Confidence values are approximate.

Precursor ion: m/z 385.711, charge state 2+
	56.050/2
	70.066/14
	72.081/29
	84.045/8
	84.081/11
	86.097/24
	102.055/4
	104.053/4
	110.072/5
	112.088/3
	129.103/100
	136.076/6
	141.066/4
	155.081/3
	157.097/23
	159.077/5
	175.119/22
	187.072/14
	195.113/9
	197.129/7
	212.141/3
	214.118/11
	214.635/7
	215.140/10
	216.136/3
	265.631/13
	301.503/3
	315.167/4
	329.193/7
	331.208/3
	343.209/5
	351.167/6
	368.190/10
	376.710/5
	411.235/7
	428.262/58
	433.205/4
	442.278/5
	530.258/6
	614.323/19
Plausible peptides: {"GVGEPGVR": "95%"}
Mods: none
Calculated monoisotopic mass: 769.4083 Da
Matched intensity: 69%
Species: Streptomyces peucetius
Observed mass: 769.407 Da
Residues whose order the peaks leave open: G1-V2, G6-V7
Fragment assignments: 70.066 immonium P, 72.081 immonium V, 84.045 immonium E-H2O, 102.055 immonium E, 112.088 immonium R-NH3, 129.103 a2, 155.081 int(PG), 157.097 b2, 159.077 int(GE-CO), 175.119 y1, 187.072 int(GE), 214.118 b3, 214.635 y4++, 331.208 y3, 376.710 prec-H2O++, 411.235 y4-NH3, 428.262 y4, 614.323 y6

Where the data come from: The sample under study is from Streptomyces peucetius subsp. caesius. The digesting enzyme was trypsin. MS instrument: Q Exactive HF | fragmentation: HCD.